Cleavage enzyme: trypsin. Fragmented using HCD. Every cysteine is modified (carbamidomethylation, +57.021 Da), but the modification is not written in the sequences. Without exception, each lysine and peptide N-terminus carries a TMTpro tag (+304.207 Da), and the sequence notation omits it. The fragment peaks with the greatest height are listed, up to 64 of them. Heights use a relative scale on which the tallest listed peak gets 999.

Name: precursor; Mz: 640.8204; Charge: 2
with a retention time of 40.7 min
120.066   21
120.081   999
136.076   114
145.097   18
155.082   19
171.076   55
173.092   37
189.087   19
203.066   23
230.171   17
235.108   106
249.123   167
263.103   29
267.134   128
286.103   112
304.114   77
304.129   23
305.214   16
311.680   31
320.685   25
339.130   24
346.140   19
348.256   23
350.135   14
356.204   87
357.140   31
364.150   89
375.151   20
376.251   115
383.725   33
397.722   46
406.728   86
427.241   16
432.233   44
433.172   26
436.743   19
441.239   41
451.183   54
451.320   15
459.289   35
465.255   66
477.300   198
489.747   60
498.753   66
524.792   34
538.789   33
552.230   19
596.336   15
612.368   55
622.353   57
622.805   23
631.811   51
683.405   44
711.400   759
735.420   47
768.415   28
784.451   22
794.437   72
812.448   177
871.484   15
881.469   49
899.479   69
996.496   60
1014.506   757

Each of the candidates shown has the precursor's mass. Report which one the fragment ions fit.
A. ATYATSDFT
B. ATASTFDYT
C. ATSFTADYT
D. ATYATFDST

A

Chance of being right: 99%
Interpreted peaks:
| m/z | ion |
|---|---|
| 120.08 | imm. F |
| 711.40 | b4 |
| 1014.51 | b7 |
| 477.30 | b2 |
| 812.45 | b5 |
| 249.12 | y2-H2O |
| 267.13 | y2 |
| 376.25 | b1 |
| 136.08 | imm. Y |
| 286.10 | internal TSD-H2O |
| 235.11 | internal YA |
| 364.15 | y3-H2O |
| 304.11 | internal TSD |
| 794.44 | b5-H2O |
| 899.48 | b6 |
| 996.50 | b7-H2O |
| 622.35 | b3-H2O |
| 612.37 | a3 |
| 171.08 | internal TS-H2O |
| 451.18 | y4-H2O |
| 631.81 | p-H2O++ |
| 881.47 | b6-H2O |
| 683.41 | a4 |
| 173.09 | internal AT |
| 459.29 | b2-H2O |
| 263.10 | internal DF |
| 203.07 | internal SD |
| 348.26 | a1 |
| 784.45 | a5 |
| 120.07 | y1 |
| 375.15 | internal ATSD |
| 189.09 | internal TS |
| 155.08 | internal AT-H2O |
| 552.23 | y5-H2O |
| 145.10 | internal AT-CO |
| 305.21 | whole tag |
| 871.48 | a6 |
| 350.14 | internal SDF |